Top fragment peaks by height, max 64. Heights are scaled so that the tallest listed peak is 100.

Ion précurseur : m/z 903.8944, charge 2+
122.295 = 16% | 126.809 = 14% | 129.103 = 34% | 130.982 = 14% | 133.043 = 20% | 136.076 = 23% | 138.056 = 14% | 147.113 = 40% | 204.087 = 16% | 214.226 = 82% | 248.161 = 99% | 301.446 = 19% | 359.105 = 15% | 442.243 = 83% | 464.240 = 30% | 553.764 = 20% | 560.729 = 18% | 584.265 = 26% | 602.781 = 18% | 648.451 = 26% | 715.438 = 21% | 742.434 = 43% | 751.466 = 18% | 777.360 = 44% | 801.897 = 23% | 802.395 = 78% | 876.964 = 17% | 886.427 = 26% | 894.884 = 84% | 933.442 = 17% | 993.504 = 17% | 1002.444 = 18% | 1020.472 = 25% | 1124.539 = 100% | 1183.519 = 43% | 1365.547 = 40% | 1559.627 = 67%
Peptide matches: {"RIGDSTSESSYC(cam)SETK": "90%"}
Modifications: carbamidomethylation on C12 | Error: +0.3 ppm | Matched intensity: 48% | Cleavages seen: 7 of 15 | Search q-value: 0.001 | Measured neutral mass: 1805.774 Da | Termini: one end was not made by the enzyme
Assigned peaks: 147.113 -> y1, 248.161 -> y2, 464.240 -> y4, 1365.547 -> y12, 442.243 -> b4, 933.442 -> b9, 1020.472 -> b10, 1183.519 -> b11, 1559.627 -> b14, 129.103 -> y1-18, 1002.444 -> b10-18, 894.884 -> precursor-18^2, 133.043 -> imm C(cam), 136.076 -> imm Y

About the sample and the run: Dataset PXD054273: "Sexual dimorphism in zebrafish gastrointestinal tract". The specimen is from Danio rerio. Digestion: trypsin. Acquired on Q Exactive HF with HCD.